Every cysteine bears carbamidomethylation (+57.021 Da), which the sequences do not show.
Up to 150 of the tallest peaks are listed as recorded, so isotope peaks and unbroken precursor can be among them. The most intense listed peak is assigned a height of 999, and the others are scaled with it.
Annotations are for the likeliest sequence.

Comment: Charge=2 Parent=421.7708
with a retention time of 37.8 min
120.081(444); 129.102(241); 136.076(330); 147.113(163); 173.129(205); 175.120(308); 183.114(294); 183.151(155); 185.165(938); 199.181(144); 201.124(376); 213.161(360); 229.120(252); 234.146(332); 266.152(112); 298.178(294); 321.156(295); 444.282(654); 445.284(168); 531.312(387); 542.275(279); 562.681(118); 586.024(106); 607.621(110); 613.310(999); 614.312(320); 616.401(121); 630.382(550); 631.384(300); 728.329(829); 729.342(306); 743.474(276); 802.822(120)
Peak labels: 129.102 = y1-H2O | 147.113 = y1 | 185.165 = a2 | 213.161 = b2 | 234.146 = y2 | 298.178 = internal SPL | 444.282 = y4 | 445.284 = y4 M+1 | 531.312 = y5 | 630.382 = y6 | 631.384 = y6 M+1 | 743.474 = y7
Top candidate: VLVSPLSK (99%)
PTMs: none; Monoisotopic mass: 841.5273 Da; Precursor error: -0.3 ppm; Bonds covered: 6 of 7; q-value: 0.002; Species: Homo sapiens; Precursor neutral mass: 841.527 Da; Cleavage: one end was not made by the enzyme

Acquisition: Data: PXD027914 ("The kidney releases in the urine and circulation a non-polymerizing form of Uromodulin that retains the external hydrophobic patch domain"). This sample is of Homo sapiens origin. Experimental condition: material: urine; method: Orbitrap Exploris 480, FAIMS 3 compensation voltages, 180 min gradient. Peptides were generated by digestion with trypsin. Fragmented by HCD.